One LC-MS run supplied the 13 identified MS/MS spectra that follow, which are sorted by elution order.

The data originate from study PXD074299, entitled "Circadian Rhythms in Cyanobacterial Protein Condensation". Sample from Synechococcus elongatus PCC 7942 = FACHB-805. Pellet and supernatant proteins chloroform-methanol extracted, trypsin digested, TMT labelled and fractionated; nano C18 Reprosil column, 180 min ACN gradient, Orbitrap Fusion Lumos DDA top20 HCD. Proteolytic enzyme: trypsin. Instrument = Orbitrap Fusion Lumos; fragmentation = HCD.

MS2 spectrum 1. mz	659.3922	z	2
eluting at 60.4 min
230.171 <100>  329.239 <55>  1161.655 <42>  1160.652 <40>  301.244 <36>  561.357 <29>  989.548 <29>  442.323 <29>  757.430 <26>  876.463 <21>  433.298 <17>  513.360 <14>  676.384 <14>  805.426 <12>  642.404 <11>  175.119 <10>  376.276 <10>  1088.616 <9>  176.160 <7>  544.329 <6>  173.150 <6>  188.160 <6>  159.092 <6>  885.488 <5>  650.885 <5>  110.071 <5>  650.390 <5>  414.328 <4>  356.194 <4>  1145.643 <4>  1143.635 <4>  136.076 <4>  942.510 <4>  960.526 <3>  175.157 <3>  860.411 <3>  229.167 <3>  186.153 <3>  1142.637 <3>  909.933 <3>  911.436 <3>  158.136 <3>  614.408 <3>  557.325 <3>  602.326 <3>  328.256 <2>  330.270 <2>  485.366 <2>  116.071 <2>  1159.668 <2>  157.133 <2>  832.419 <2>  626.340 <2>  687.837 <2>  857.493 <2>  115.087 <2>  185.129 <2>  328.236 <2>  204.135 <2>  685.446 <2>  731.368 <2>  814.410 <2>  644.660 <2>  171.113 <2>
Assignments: int. LA-CO = 157.133, int. LA = 185.129, tag ion = 230.171, a1 = 301.244, b1 = 329.239, y1 = 376.276, a2 = 414.328, y2 = 433.298, b2 = 442.323, a3 = 485.366, b3 = 513.360, y3-NH3 = 544.329, y3 = 561.357, a4 = 614.408, b4 = 642.404, precursor-H2O++ = 650.390, precursor-NH3++ = 650.885, y4 = 676.384, b5 = 757.430, y5 = 805.426, a6 = 857.493, y6 = 876.463, b6 = 885.488, b7 = 942.510, y7 = 989.548
Possible peptides:
- [TMT6plex]-VLAEDQGK[TMT6plex] (prob. 99%)
Elemental formula: C52[13C]8H102N12[15N]2O18; Precursor error: -0.5 ppm; Intensity explained: 68%

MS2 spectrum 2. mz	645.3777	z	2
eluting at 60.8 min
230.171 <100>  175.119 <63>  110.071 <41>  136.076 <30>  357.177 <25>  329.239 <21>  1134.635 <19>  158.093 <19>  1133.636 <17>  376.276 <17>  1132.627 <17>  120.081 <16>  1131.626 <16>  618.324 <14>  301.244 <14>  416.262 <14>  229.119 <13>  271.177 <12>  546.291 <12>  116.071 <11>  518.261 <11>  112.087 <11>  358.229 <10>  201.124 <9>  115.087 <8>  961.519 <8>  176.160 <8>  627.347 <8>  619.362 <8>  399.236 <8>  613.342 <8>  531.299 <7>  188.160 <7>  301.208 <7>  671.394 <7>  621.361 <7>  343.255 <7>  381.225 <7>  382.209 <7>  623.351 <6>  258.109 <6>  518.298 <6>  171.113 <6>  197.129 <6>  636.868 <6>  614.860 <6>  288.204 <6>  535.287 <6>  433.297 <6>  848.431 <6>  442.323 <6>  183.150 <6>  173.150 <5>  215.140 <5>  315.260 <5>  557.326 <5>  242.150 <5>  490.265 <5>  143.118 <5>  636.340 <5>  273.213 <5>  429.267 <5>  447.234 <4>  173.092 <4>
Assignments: tag ion = 230.171, a1 = 301.244, b1 = 329.239, y1 = 376.276, b2 = 442.323, y3 = 619.362, precursor-NH3++ = 636.868, b4 = 671.394, y5 = 848.431, y6 = 961.519
Possible peptides:
- [TMT6plex]-VLNDNEK[TMT6plex] (prob. 90%)
Elemental formula: C50[13C]8H98N12[15N]2O18; Precursor error: +1.2 ppm; Intensity explained: 25%

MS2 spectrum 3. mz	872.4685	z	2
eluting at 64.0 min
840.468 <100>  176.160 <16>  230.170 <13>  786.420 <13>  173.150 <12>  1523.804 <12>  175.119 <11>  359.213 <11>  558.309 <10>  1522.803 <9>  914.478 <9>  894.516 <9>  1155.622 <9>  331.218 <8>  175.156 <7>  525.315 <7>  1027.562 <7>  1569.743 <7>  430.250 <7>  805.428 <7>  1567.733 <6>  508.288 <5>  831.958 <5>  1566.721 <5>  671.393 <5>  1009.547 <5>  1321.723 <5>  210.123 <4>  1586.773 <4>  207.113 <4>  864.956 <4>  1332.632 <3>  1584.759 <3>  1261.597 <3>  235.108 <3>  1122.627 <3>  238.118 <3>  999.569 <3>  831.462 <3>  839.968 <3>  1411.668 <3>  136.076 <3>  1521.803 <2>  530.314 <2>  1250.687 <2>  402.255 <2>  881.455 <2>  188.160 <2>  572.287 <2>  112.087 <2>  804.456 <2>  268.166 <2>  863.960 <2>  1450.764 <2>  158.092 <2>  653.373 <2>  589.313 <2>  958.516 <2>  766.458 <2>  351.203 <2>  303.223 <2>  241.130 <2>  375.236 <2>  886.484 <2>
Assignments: immonium R-NH3 = 112.087, y1-NH3 = 158.092, y1 = 175.119, tag ion = 230.170, int. PGL = 268.166, a1 = 331.218, b1 = 359.213, a2 = 402.255, b2 = 430.250, y5-CH4SO = 525.315, a3 = 530.314, b3 = 558.309, y5-NH3 = 572.287, y5 = 589.313, y6-CH4SO = 653.373, b4 = 671.393, y7-CH4SO = 766.458, b5 = 786.420, precursor-CH4SO++ = 840.468, precursor-NH3++ = 863.960, a6 = 886.484, y8-CH4SO = 894.516, b6 = 914.478, y8 = 958.516, a7 = 999.569, b7-H2O = 1009.547, b7 = 1027.562, y10-CH4SO = 1122.627, b8 = 1155.622, y11-CH4SO = 1250.687, y12-CH4SO = 1321.723
Possible peptides:
- [TMT6plex]-EAQIDQIQPGLM[Oxidation]R (prob. 98%)
Elemental formula: C71[13C]4H127N20[15N]O24S; Precursor error: +2.1 ppm; Intensity explained: 64%; Protein's organism: Synechococcus elongatus

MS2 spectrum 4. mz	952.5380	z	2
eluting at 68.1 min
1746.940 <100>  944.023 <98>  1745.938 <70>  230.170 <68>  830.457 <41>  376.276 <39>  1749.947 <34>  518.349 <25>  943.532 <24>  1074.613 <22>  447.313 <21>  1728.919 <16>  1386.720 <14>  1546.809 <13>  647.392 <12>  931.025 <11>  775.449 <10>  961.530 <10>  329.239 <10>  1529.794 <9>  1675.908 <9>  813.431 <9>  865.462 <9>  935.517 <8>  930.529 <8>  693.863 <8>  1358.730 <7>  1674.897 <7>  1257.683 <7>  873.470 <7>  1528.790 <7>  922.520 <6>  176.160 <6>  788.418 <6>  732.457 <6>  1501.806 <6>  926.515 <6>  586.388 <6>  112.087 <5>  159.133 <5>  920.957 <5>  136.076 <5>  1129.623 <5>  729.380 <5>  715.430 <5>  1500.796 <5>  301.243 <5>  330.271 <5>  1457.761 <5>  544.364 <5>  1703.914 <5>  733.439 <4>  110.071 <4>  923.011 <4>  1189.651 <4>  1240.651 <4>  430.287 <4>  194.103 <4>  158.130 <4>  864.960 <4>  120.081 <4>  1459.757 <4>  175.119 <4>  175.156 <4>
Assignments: immonium R-NH3 = 112.087, tag ion = 230.170, a1 = 301.243, b1 = 329.239, y1 = 376.276, b2 = 430.287, y2 = 447.313, y3 = 518.349, b3 = 586.388, y4 = 647.392, b9++ = 693.863, b4 = 715.430, b10++ = 729.380, y5 = 775.449, y11++ = 788.418, b5-NH3 = 813.431, b5 = 830.457, b6-NH3 = 926.515, b6 = 943.532, precursor-NH3++ = 944.023, y6 = 961.530, y7 = 1074.613, b7 = 1129.623, y8 = 1189.651, b8-NH3 = 1240.651, b8 = 1257.683, a9 = 1358.730, b9 = 1386.720, b10 = 1457.761, a11 = 1500.796, a11 isotope = 1501.806, b11 = 1528.790, b11 isotope = 1529.794
Possible peptides:
- [TMT6plex]-VTREDLWQEAAK[TMT6plex] (prob. 99%)
Elemental formula: C79[13C]8H140N20[15N]2O25; Precursor error: +2.4 ppm; Intensity explained: 57%

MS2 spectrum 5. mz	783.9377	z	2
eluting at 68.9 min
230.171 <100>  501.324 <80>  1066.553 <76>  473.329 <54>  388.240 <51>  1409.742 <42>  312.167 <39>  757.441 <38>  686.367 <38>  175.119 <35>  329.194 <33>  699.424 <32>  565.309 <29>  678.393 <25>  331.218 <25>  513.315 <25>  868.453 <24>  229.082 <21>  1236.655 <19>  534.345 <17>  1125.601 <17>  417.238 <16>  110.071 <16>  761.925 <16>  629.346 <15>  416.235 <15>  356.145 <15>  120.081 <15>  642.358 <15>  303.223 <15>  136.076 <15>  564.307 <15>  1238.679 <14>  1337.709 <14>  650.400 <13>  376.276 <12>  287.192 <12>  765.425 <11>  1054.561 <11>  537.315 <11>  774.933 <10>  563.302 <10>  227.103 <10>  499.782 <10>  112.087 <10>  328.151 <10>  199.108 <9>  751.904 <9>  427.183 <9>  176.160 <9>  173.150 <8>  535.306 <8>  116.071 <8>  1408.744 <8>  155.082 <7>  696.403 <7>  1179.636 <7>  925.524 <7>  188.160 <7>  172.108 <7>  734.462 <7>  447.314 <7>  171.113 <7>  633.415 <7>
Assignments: immonium R-NH3 = 112.087, int. PG = 155.082, int. GL = 171.113, y1 = 175.119, int. PT = 199.108, int. PE = 227.103, tag ion = 230.171, a1 = 303.223, y3-NH3 = 312.167, int. TPE = 328.151, y3 = 329.194, b1 = 331.218, int. PEE = 356.145, b2 = 388.240, int. PEEA = 427.183, a3 = 473.329, b3 = 501.324, y5 = 513.315, y6 = 642.358, b5 = 699.424, precursor-H2O++ = 774.933, y8 = 868.453, b7 = 925.524, b8 = 1054.561, y10 = 1066.553, b9 = 1125.601, y11 = 1179.636, y12 = 1236.655, b10 = 1238.679
Possible peptides:
- [TMT6plex]-TGLPTPEEALPGR (prob. 99%)
Elemental formula: C66[13C]4H116N17[15N]O22; Precursor error: -0.5 ppm; Intensity explained: 60%

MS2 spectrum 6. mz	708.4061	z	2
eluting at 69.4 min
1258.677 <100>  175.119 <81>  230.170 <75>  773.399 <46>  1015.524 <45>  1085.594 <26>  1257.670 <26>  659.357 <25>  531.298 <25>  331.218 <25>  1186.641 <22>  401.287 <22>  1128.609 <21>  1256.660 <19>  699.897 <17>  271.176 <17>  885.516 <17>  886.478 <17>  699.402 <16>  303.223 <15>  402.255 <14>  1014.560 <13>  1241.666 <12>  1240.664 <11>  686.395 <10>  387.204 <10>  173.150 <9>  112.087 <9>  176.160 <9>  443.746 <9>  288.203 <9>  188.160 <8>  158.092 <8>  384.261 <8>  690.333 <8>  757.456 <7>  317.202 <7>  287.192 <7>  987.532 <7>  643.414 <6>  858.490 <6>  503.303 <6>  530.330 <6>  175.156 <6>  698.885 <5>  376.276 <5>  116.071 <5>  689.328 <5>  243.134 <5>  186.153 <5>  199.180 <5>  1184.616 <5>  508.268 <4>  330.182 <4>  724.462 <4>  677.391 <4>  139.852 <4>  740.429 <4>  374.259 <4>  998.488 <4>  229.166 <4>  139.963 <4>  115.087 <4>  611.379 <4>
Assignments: immonium R-NH3 = 112.087, y1-NH3 = 158.092, y1 = 175.119, tag ion = 230.170, int. LE = 243.134, y2-NH3 = 271.176, y2 = 288.203, a1 = 303.223, b1 = 331.218, a2 = 374.259, y3-NH3 = 384.261, y3 = 401.287, b2 = 402.255, a3 = 503.303, y4 = 530.330, b3 = 531.298, y5 = 643.414, b4 = 659.357, precursor-H2O++ = 699.402, precursor-NH3++ = 699.897, y6-NH3 = 740.429, y6 = 757.456, b5 = 773.399, a6 = 858.490, y7 = 885.516, b6 = 886.478, a7 = 987.532, y8 = 1014.560, b7 = 1015.524, y9 = 1085.594, b8 = 1128.609
Possible peptides:
- [TMT6plex]-TAEQNLELLR (prob. 99%)
Elemental formula: C58[13C]4H107N16[15N]O20; Precursor error: -0.4 ppm; Intensity explained: 63%

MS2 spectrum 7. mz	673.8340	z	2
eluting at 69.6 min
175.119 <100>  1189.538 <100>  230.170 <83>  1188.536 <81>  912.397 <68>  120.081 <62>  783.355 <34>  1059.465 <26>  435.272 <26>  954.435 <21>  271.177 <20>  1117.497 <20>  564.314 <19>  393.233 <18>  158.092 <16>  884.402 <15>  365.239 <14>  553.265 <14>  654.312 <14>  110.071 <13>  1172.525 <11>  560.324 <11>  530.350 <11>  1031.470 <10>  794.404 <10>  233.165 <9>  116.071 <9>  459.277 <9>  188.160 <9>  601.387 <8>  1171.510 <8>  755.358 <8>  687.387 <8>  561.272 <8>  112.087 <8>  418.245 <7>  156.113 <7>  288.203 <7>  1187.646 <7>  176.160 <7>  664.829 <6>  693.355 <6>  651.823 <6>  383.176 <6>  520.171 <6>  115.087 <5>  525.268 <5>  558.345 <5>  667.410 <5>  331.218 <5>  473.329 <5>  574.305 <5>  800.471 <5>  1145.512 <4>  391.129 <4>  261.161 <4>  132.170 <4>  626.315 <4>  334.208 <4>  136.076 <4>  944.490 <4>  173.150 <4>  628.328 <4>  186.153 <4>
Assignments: immonium R-NH3 = 112.087, immonium F = 120.081, immonium Y = 136.076, y1-NH3 = 158.092, y1 = 175.119, tag ion = 230.170, int. FL-CO = 233.165, int. FL = 261.161, y2-NH3 = 271.177, y2 = 288.203, a1 = 365.239, int. C[Carbamidomethyl]TE = 391.129, b1 = 393.233, y3-NH3 = 418.245, y3 = 435.272, int. C[Carbamidomethyl]TEE = 520.171, a2 = 525.268, b2 = 553.265, y4 = 564.314, a3 = 626.315, b3 = 654.312, precursor-H2O++ = 664.829, y5 = 693.355, a4 = 755.358, b4 = 783.355, y6 = 794.404, a5 = 884.402, b5 = 912.397, y7 = 954.435, a6 = 1031.470, b6 = 1059.465
Possible peptides:
- [TMT6plex]-YC[Carbamidomethyl]TEEFLR (prob. 99%)
Elemental formula: C57[13C]4H92N13[15N]O18S; Precursor error: -0.4 ppm; Intensity explained: 62%
Further peaks fit a co-eluting peptide: [TMT6plex]-DQTIIVEDPIHGPK[TMT6plex]/3 at m/z 674.05, with y2 = 473.329, y3 = 530.350, b3 = 574.305, y4 = 667.410, b4 = 687.387, b5 = 800.471

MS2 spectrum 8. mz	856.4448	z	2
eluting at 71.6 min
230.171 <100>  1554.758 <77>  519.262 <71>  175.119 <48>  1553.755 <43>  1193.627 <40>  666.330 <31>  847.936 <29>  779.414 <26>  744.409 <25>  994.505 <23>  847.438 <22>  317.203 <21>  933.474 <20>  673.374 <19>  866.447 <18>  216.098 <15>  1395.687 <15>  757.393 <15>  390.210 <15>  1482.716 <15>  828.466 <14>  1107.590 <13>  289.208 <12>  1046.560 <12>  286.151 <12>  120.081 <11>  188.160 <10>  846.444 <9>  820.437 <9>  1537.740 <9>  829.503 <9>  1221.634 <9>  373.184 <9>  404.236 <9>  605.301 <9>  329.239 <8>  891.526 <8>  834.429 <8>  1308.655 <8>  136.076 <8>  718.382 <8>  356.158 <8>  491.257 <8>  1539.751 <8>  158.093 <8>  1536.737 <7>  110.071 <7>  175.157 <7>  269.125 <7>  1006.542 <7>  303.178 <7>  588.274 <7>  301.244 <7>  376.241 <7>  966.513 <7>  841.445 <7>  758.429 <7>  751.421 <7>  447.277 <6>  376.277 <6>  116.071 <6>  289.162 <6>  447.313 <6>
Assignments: immonium F = 120.081, y1-NH3 = 158.093, y1 = 175.119, int. SQ = 216.098, tag ion = 230.171, y2-NH3 = 286.151, a1 = 289.208, y2 = 303.178, b1 = 317.203, y3-NH3 = 373.184, a2 = 376.241, y3 = 390.210, b2 = 404.236, y4 = 491.257, b3 = 519.262, y5-NH3 = 588.274, y5 = 605.301, b4 = 666.330, y6 = 718.382, a5 = 751.421, b5 = 779.414, y7 = 846.444, precursor-H2O++ = 847.438, precursor-NH3++ = 847.936, b6 = 866.447, y8 = 933.474, a7 = 966.513, b7 = 994.505, y9 = 1046.560, b8 = 1107.590, y10 = 1193.627, b9 = 1221.634, y11 = 1308.655, y12 = 1395.687
Possible peptides:
- [TMT6plex]-SSDFLSQLNTSQR (prob. 99%)
Elemental formula: C69[13C]4H119N20[15N]O26; Precursor error: +0.6 ppm; Intensity explained: 64%

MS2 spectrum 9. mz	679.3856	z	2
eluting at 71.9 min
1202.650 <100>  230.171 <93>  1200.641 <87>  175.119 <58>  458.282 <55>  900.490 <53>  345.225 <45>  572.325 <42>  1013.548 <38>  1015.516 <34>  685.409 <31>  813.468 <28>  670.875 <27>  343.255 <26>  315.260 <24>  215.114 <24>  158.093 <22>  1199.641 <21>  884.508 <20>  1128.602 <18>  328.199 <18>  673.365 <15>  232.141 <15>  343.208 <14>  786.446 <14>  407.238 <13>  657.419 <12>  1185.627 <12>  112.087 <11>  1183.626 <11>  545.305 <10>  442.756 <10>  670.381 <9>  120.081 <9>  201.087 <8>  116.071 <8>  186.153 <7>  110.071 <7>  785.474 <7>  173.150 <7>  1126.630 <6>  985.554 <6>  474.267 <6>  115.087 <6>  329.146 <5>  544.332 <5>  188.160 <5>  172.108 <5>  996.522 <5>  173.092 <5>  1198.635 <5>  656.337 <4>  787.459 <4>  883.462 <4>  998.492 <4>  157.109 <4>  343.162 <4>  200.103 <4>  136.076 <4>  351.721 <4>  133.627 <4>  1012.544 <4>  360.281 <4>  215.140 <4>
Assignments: immonium R-NH3 = 112.087, y1-H2O = 157.109, y1-NH3 = 158.093, int. QA-CO = 172.108, int. AE-CO = 173.092, y1 = 175.119, int. QA = 200.103, int. AE = 201.087, y2-NH3 = 215.114, tag ion = 230.171, y2 = 232.141, a1 = 315.260, y3-NH3 = 328.199, int. QAE = 329.146, int. DNL = 343.162, b1 = 343.255, y3 = 345.225, b2 = 458.282, y4 = 474.267, a3 = 544.332, y5 = 545.305, b3 = 572.325, y6-NH3 = 656.337, a4 = 657.419, precursor-H2O++ = 670.381, precursor-NH3++ = 670.875, y6 = 673.365, b4 = 685.409, a5 = 785.474, y7 = 786.446, y7 isotope = 787.459, b5 = 813.468, y8-NH3 = 883.462, b6 = 884.508, y8 = 900.490, a7 = 985.554, b7-NH3 = 996.522, y9-NH3 = 998.492, b7 = 1013.548, y9 = 1015.516, b8 = 1126.630
Possible peptides:
- [TMT6plex]-LDNLQAELGR (prob. 99%)
Elemental formula: C55[13C]4H101N16[15N]O19; Precursor error: +0.2 ppm; Intensity explained: 69%; Protein's organism: Synechococcus elongatus

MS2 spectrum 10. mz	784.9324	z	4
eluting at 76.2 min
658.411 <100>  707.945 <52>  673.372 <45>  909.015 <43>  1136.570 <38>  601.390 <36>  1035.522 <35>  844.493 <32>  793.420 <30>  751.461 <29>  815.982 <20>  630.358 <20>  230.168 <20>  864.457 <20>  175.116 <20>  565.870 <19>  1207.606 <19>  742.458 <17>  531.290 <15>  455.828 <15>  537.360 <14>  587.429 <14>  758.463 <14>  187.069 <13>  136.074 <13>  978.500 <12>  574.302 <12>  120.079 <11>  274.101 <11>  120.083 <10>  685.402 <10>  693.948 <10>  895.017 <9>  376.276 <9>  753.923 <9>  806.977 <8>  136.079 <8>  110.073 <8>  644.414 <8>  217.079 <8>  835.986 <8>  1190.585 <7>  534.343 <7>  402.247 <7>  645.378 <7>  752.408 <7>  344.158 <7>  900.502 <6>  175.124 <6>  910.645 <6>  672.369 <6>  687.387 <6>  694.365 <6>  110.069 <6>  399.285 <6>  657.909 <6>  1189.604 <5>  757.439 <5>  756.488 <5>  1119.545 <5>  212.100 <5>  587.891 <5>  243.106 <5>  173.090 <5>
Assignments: immonium Y = 136.074, int. AT = 173.090, y1 = 175.116, int. EG = 187.069, int. SE = 217.079, tag ion = 230.168, int. GAN = 243.106, int. SEG = 274.101, int. ATGN = 344.158, b3++ = 399.285, y3 = 402.247, b4++ = 455.828, y4 = 531.290, b5++ = 537.360, b6++ = 565.870, b1 = 587.429, b7++ = 601.390, y5 = 630.358, b8++ = 658.411, b9++ = 707.945, b10-H2O++ = 742.458, b10++ = 751.461, y6 = 793.420, b11-H2O++ = 806.977, b11++ = 815.982, b12-NH3++ = 835.986, b12++ = 844.493, y7 = 864.457, b13-NH3++ = 900.502, b13++ = 909.015, b4 = 910.645, y8 = 978.500, y9 = 1035.522, y10-NH3 = 1119.545, y10 = 1136.570, y11-H2O = 1189.604, y11-NH3 = 1190.585, y11 = 1207.606
Possible peptides:
- [TMT6plex]-K[TMT6plex]PLIYGANVSEGELATGNAYVEQVR (prob. 99%)
Elemental formula: C134[13C]8H228N34[15N]2O43; Precursor error: +1.1 ppm; Intensity explained: 76%; Protein's organism: Synechococcus elongatus

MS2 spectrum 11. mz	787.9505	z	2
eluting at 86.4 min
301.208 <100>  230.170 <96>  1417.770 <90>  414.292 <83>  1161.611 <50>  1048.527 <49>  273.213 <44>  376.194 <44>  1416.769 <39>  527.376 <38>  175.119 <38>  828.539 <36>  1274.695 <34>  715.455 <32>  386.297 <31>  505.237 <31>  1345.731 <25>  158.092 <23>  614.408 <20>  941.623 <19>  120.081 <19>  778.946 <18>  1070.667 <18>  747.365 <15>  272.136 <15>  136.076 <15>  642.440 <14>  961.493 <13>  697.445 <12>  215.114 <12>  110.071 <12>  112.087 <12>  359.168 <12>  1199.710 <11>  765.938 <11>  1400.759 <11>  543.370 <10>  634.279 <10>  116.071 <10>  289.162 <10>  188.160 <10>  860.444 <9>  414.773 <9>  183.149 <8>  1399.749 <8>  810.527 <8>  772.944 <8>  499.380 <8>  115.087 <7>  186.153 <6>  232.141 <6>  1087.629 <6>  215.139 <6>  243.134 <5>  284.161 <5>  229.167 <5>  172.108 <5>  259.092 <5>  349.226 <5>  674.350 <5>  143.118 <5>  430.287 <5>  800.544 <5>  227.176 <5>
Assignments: immonium R-NH3 = 112.087, y1-NH3 = 158.092, y1 = 175.119, y2-NH3 = 215.114, int. TL = 215.139, int. II = 227.176, tag ion = 230.170, y2 = 232.141, int. LE = 243.134, int. EE = 259.092, y3-NH3 = 272.136, a1 = 273.213, y3 = 289.162, b1 = 301.208, y4-NH3 = 359.168, y4 = 376.194, a2 = 386.297, b2 = 414.292, a3 = 499.380, y5 = 505.237, b3 = 527.376, b4 = 614.408, y6 = 634.279, b5-H2O = 697.445, b5 = 715.455, y7 = 747.365, precursor-H2O++ = 778.946, a6 = 800.544, b6-H2O = 810.527, b6 = 828.539, y8 = 860.444, b7 = 941.623, y9 = 961.493, y10 = 1048.527, b8 = 1070.667, y11 = 1161.611, b9 = 1199.710, y12 = 1274.695
Possible peptides:
- [TMT6plex]-AIISTLLEESGGR (prob. 99%)
Elemental formula: C65[13C]4H120N17[15N]O23; Precursor error: -0.9 ppm; Intensity explained: 74%; Protein's organism: Synechococcus elongatus

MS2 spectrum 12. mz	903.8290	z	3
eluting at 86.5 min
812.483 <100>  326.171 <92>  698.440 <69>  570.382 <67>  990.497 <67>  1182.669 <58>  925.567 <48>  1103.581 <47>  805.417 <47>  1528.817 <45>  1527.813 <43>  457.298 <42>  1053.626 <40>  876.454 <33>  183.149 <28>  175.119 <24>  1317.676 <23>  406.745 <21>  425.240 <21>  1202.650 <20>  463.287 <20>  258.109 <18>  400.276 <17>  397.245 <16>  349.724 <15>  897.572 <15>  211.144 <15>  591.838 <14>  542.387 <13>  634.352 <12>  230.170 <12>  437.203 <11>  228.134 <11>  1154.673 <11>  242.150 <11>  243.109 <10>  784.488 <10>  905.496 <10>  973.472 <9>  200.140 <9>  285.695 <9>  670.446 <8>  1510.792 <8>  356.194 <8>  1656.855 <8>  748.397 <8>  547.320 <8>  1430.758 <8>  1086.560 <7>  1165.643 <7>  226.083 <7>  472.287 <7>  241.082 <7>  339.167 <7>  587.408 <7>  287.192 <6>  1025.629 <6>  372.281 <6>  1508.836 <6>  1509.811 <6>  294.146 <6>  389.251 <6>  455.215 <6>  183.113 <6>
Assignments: y1 = 175.119, int. PL-CO = 183.149, int. NL-CO = 200.140, int. PL = 211.144, int. NL = 228.134, tag ion = 230.170, int. LQ = 242.150, int. QN = 243.109, int. QE = 258.109, b1 = 287.192, int. PLD = 326.171, int. LQN = 356.194, a2 = 372.281, y3 = 389.251, b2 = 400.276, int. PLDV = 425.240, int. EPLD = 455.215, b3 = 457.298, y4-H2O = 472.287, a4 = 542.387, y5 = 547.320, b4 = 570.382, y6 = 634.352, a5 = 670.446, b5 = 698.440, y7 = 748.397, a6 = 784.488, y8 = 805.417, b6 = 812.483, y9 = 876.454, a7 = 897.572, b7 = 925.567, y10-NH3 = 973.472, y10 = 990.497, a8 = 1025.629, b8 = 1053.626, y11-NH3 = 1086.560, y11 = 1103.581, a9 = 1154.673, b9-NH3 = 1165.643, b9 = 1182.669, y12 = 1202.650, y13 = 1317.676, y14 = 1430.758, y15-H2O = 1509.811, y15-NH3 = 1510.792, y15 = 1527.813, y15 isotope = 1528.817, y16 = 1656.855
Possible peptides:
- [TMT6plex]-GIGLQNLQEPLDVLNAGNSGTTIR (prob. 99%)
Elemental formula: C113[13C]4H198N33[15N]O39; Precursor error: -0.3 ppm; Intensity explained: 88%; Protein's organism: Synechococcus elongatus

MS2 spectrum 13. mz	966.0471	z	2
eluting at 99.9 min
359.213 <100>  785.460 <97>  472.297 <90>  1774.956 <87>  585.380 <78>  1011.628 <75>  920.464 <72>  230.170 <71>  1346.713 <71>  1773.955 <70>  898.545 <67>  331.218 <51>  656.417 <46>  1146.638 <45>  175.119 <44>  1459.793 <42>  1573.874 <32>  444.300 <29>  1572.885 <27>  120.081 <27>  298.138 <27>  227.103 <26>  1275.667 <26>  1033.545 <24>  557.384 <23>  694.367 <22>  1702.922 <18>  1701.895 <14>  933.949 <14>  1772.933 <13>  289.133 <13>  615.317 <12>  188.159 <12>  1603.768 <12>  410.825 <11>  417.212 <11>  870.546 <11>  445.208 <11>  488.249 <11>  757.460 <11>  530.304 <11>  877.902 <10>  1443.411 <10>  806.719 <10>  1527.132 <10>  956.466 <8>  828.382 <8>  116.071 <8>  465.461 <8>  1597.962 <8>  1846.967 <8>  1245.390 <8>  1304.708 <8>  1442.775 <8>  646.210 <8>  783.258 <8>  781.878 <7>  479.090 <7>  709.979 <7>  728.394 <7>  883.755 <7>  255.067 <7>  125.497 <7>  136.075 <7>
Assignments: immonium F = 120.081, y1 = 175.119, int. PE = 227.103, tag ion = 230.170, y2-NH3 = 289.133, int. PEA = 298.138, a1 = 331.218, b1 = 359.213, a2 = 444.300, int. PEAF = 445.208, b2 = 472.297, a3 = 557.384, b3 = 585.380, int. PEAFAV = 615.317, b4 = 656.417, y6 = 694.367, a5 = 757.460, b5 = 785.460, a6 = 870.546, b6 = 898.545, y8 = 920.464, b7 = 1011.628, y9 = 1033.545, y10 = 1146.638, y11 = 1275.667, y12 = 1346.713, y13-NH3 = 1442.775, y13 = 1459.793, y14 = 1572.885, y14 isotope = 1573.874
Possible peptides:
- [TMT6plex]-ELLAELLPEAFAVMR (prob. 99%)
Elemental formula: C86[13C]4H148N19[15N]O24S; Precursor error: -0.2 ppm; Intensity explained: 74%; Protein's organism: Synechococcus elongatus